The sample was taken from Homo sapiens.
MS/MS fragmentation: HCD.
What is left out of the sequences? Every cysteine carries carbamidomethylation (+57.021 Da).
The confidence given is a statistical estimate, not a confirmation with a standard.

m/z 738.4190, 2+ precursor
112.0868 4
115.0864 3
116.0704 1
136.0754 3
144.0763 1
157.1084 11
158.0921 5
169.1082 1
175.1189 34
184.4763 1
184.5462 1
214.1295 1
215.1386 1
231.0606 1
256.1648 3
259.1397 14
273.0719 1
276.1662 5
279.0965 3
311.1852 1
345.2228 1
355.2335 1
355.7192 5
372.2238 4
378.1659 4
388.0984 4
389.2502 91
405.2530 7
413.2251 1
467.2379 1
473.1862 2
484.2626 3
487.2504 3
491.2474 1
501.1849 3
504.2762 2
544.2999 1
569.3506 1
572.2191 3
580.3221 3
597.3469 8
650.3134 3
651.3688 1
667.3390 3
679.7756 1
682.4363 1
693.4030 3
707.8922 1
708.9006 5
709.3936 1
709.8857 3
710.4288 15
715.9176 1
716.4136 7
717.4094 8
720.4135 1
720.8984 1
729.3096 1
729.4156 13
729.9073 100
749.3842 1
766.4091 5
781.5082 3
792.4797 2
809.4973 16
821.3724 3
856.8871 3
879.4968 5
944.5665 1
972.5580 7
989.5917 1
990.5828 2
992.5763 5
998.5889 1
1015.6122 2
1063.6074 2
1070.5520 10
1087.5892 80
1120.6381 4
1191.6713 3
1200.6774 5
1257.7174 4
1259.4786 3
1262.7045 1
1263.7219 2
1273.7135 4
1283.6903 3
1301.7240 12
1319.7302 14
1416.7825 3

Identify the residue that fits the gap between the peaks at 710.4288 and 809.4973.
Gap 99.0685: valine (V), residue mass 99.0684.

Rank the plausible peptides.
RGAAGALLVYDITR, 99%

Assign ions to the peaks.
imm(R-NH3): 112.09
imm(Y): 136.08
y1-H2O: 157.11
y1-NH3: 158.09
y1: 175.12
b2: 214.13
int(IT): 215.14
y2-NH3: 259.14
y2: 276.17
int(YD): 279.10
int(GALL): 355.23
b8^2: 355.72
y3-NH3: 372.22
int(VYD): 378.17
y3: 389.25
b9^2: 405.25
b5: 413.23
b6-NH3: 467.24
b6: 484.26
y4-NH3: 487.25
int(LVYD): 491.25
y4: 504.28
b11^2: 544.30
a7: 569.35
b7-NH3: 580.32
b7: 597.35
y5-NH3: 650.31
b13^2: 651.37
y5: 667.34
a8: 682.44
b8-NH3: 693.40
b8: 710.43
precursor-H2O^2: 729.42
precursor-NH3^2: 729.91
y6-NH3: 749.38
y6: 766.41
a9: 781.51
b9-NH3: 792.48
b9: 809.50
y7: 879.50
a10: 944.57
b10: 972.56
y8: 992.58
y9: 1063.61
b11-NH3: 1070.55
b11: 1087.59
y10: 1120.64
y11: 1191.67
b12: 1200.68
y12: 1262.70
b13: 1301.72
y13: 1319.73

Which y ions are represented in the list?
y1, y2, y3, y4, y5, y6, y7, y8, y9, y10, y11, y12 and y13.

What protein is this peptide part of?
Ras-related protein Rab-2A (RAB2A, P61019), residues 77 to 90; it is shared, with other genes numbering 1.

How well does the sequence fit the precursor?
Calc. m/z 738.4201, error -1.5 ppm.

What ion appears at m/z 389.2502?
Ion y3 is the peak at m/z 389.2502: the last 3 residues (ITR), charge 1+.